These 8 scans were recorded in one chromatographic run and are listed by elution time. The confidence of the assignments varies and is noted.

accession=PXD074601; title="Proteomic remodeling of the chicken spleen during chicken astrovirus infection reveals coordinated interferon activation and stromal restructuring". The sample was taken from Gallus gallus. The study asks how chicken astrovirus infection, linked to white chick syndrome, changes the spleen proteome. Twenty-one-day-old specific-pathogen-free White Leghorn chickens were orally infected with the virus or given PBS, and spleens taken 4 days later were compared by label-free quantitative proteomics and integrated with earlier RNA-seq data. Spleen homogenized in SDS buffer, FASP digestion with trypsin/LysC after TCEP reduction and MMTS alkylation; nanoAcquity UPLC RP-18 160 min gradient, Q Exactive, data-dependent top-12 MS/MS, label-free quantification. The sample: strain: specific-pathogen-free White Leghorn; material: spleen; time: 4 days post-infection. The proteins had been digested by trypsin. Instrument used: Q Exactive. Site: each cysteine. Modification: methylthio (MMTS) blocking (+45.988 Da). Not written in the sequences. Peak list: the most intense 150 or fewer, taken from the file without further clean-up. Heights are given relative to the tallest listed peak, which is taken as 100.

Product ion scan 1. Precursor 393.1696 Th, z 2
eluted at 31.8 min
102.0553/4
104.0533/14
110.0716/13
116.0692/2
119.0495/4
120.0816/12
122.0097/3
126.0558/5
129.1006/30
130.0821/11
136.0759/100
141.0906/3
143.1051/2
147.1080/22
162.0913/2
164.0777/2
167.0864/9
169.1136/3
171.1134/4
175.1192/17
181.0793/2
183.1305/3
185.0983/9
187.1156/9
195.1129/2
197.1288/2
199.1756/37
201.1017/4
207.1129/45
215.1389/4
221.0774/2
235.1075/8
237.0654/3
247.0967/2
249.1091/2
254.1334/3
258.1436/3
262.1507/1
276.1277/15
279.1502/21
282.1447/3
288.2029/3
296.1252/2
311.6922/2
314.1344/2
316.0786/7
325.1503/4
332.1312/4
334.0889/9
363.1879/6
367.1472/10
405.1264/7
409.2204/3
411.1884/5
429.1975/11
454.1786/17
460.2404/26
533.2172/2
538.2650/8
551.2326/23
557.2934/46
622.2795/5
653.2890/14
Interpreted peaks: y1-18 129.1006; imm Y 136.0759; a2 207.1129; b2 235.1075; int. PSC-18 316.0786; int. PSC 334.0889; y3 367.1472; int. APSC 405.1264; y4 454.1786; y5-18 533.2172; y5 551.2326
Peptide matches:
- YAPSCAK: near certain
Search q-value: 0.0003; Order not shown by the fragments: Y1-A2, C5-K7

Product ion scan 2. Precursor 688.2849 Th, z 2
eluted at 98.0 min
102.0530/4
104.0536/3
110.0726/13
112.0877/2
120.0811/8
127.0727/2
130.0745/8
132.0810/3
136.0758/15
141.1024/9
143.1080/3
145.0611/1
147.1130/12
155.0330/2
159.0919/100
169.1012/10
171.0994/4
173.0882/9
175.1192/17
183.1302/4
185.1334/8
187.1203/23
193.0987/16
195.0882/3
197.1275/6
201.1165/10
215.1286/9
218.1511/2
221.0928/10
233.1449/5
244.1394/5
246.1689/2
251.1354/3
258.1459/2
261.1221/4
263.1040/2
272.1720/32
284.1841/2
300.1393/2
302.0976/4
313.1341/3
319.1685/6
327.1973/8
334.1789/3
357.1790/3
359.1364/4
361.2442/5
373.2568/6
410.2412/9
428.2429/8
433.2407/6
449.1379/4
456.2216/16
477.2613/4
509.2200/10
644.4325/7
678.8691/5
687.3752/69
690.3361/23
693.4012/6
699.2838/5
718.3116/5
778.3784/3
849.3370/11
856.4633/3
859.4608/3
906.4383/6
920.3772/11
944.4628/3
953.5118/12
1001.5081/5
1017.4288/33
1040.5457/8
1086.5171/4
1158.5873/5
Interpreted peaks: imm M 104.0536; imm H 110.0726; a2 145.0611; y1 147.1130; imm W 159.0919; int. PAM 300.1393; b3 359.1364; int. PAMC 449.1379; y4 456.2216; y9^2 509.2200; y6 718.3116; y7 849.3370; y8 920.3772; y9 1017.4288
Peptide matches:
- DGWPAMCIHGDK: near certain
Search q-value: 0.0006; Order not shown by the fragments: D1-W3, C7-I8, H9-D11
Likely interfering peptide: GYISPYFINTAK, 2+, precursor 687.36. Ions: y2 218.1511; b2 221.0928; b3 334.1789; y4 433.2407; y7 856.4633; y8 953.5118; y9 1040.5457

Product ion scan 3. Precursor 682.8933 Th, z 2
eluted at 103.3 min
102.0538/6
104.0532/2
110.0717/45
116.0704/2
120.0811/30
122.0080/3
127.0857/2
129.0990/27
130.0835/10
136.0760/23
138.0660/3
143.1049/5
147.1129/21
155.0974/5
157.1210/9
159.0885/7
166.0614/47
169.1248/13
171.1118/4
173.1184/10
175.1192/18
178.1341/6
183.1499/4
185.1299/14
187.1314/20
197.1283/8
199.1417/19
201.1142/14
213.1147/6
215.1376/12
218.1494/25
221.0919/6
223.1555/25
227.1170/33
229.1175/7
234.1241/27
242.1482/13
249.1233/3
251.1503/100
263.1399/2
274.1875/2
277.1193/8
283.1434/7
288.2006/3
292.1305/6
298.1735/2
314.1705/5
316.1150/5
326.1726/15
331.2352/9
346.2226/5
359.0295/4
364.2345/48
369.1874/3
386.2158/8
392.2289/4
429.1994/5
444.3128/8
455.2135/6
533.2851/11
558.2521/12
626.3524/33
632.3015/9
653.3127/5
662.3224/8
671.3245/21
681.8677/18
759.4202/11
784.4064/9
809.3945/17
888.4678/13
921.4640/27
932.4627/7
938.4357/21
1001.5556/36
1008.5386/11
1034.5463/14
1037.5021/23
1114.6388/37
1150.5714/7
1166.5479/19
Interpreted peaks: imm E 102.0538; imm H 110.0717; y1 147.1129; int. IA 185.1299; y2 218.1494; a2 223.1555; int. DL 229.1175; b2 251.1503; int. LEA 314.1705; int. AED 316.1150; y3 331.2352; b3-18 346.2226; b3 364.2345; int. AEDL 429.1994; y4 444.3128; y11^2 626.3524; y7 759.4202; y8 888.4678; b8 921.4640; y9 1001.5556; b9 1034.5463; y10 1114.6388
Peptide matches:
- IHLLEAEDLIAK: near certain
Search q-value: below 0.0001; Order not shown by the fragments: A6-D8

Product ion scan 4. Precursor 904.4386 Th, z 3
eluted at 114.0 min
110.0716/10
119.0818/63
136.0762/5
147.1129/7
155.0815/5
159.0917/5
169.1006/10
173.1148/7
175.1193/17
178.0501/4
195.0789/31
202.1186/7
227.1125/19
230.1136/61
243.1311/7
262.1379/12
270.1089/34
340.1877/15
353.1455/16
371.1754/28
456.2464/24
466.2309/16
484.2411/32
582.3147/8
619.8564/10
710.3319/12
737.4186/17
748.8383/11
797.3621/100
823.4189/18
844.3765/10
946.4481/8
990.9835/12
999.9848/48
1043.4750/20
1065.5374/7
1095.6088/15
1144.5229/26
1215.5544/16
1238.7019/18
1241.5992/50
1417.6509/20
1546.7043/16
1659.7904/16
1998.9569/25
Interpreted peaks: imm H 110.0716; y1 147.1129; a2 202.1186; b2 230.1136; int. PGD 270.1089; int. LPE 340.1877; int. PGDTL 484.2411; int. PEILE 582.3147; y7 844.3765; y18-18^2 990.9835; y18^2 999.9848; y9 1043.4750; y10 1144.5229; y11 1215.5544; y23^2 1241.5992; y13 1417.6509; y14 1546.7043; y15 1659.7904; y18 1998.9569
Peptide matches:
- TQPGDTLPEILETTATAQQESEHSK: very likely
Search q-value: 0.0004; Order not shown by the fragments: T1-Q2, P3-L7, P8-I10, A17-Q18, Q19-S24

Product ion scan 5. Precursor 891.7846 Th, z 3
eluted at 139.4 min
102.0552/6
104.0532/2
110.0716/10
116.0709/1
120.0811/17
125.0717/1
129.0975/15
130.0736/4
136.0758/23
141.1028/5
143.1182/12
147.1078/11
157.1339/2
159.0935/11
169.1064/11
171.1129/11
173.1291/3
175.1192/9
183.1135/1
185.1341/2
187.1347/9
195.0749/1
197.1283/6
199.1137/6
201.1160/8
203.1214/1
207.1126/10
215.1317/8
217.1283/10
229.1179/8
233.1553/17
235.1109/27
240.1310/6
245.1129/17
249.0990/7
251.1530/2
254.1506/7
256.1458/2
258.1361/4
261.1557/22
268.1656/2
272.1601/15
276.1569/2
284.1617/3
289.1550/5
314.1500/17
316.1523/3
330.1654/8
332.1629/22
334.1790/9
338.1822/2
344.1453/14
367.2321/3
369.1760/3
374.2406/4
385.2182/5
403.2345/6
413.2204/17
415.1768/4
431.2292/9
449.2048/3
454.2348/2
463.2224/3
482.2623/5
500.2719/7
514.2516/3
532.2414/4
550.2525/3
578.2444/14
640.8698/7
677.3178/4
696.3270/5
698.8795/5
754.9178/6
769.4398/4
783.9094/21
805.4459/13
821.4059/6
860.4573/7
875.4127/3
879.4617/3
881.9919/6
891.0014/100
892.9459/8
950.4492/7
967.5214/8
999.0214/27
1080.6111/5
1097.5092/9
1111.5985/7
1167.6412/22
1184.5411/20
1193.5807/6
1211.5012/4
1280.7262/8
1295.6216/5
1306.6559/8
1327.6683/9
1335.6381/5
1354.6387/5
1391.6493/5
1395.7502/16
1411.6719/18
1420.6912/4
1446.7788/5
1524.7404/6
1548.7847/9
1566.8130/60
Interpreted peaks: imm E 102.0552; imm H 110.0716; imm F 120.0811; imm Y 136.0758; a2 207.1126; b2 235.1109; y2 261.1557; int. VPA 268.1656; int. SVP 284.1617; int. PFS-18 314.1500; int. DLS 316.1523; int. PFS 332.1629; b3 334.1790; int. LSH 338.1822; int. VED 344.1453; y3 374.2406; int. VPFS 431.2292; b4 463.2224; a5 550.2525; b5 578.2444; b6 677.3178; y15^2 783.9094; y19^2 999.0214; y10 1111.5985; y12 1327.6683; y15-18 1548.7847; y15 1566.8130
Peptide matches:
- YAVEDVPFSVPAASETADLSHLINK: very likely
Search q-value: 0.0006; Order not shown by the fragments: Y1-A2, P7-V10, P11-A13, S14-E15, T16-L22, N24-K25

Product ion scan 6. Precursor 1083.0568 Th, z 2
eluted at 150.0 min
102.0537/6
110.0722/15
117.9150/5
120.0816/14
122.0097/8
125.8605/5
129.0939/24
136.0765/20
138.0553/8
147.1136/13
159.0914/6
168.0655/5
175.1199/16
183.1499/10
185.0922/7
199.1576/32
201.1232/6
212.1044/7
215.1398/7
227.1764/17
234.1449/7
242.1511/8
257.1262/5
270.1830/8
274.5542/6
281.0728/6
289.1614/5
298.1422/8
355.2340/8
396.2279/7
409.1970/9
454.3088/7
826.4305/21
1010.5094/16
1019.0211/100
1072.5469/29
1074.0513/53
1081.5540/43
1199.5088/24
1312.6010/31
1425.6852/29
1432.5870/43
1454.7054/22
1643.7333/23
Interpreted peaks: y1 147.1136; b2 227.1764; y3 409.1970; parent-18^2 1074.0513; y11 1199.5088; y12 1312.6010; y13 1425.6852
Peptide matches:
- ILATGANVILTTGGIDDMCLK: very likely
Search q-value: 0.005; Order not shown by the fragments: A3-V8, T11-M18, C19-L20

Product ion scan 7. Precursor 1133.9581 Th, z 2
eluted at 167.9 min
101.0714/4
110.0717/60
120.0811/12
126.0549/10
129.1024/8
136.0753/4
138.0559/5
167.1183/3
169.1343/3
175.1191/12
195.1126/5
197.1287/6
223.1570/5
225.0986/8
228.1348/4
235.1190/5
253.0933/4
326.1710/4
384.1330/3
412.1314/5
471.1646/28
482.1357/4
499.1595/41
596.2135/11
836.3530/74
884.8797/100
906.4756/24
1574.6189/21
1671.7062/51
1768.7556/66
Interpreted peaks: imm H 110.0717; imm F 120.0811; int. PP-28 167.1183; int. PV-28 169.1343; y1 175.1191; int. PP 195.1126; int. PV 197.1287; int. DH-28 225.0986; int. HP 235.1190; int. DH 253.0933; int. PVE 326.1710; int. MDH 384.1330; a4 471.1646; b4 499.1595; b5 596.2135; y15^2 836.3530; y16^2 884.8797; y15 1671.7062; y16 1768.7556
Peptide matches:
- DMDHPPPVEAATSELCGFCR: toss-up

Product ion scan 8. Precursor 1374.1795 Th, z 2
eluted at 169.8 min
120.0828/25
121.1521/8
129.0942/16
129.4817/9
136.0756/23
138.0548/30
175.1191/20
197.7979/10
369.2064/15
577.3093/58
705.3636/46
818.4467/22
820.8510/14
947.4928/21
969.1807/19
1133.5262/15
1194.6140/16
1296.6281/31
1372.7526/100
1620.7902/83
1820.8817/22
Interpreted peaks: imm F 120.0828; imm Y 136.0756; y1 175.1191; y5 577.3093; y6 705.3636; y7 818.4467; y8 947.4928; y10 1296.6281; y13 1620.7902
Peptide matches:
- ATYSGVSLFSNPVQYWEIQPSAFR: very likely
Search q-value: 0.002; Order not shown by the fragments: A1-N11, P12-Q14, Y15-W16, P20-F23